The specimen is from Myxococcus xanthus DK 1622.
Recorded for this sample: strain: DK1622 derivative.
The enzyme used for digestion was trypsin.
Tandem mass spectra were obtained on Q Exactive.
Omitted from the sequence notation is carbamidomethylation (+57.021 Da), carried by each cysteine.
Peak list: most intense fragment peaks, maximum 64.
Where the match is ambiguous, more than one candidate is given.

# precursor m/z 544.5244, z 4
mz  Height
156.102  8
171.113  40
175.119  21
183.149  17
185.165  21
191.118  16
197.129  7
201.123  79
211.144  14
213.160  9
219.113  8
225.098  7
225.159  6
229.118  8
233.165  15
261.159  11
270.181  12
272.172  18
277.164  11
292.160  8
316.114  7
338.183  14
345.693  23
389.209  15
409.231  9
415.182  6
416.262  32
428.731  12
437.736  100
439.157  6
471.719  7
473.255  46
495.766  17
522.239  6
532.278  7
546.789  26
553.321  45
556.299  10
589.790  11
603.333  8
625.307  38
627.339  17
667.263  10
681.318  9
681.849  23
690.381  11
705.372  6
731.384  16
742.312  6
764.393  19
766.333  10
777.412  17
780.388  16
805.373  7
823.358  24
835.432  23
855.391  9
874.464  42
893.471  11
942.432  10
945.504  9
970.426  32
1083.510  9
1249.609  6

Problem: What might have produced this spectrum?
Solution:
1) DIDEHGVGFLFAPSHHGALR | secure

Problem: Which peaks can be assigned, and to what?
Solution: 437.736: y8++; 201.123: a2; 473.255: y9++; 553.321: y5; 874.464: y8; 416.262: y4; 970.426: b9; 546.789: y10++; 823.358: b8; 345.693: y6++; 175.119: y1; 777.412: y7; 191.118: int(FA-CO); 233.165: int(FL-CO); 389.209: y7++; 428.731: y8-H2O++; 690.381: y6; 261.159: int(FL); 277.164: y5++; 667.263: b6; 766.333: b7; 942.432: a9; 1083.510: b10; 945.504: y9; 292.160: y8+++; 229.118: b2; 219.113: int(FA); 603.333: y11++; 225.098: int(SH); 439.157: int(DEHG); 705.372: y13++
Probable second peptide in the scan: AVVIADEVAHAFHPR (3+), giving 171.113: b2; 270.181: b3; 272.172: y2; 409.231: y3; 556.299: y4; 627.339: y5; 764.393: y6; 835.432: y7; 1249.609: y11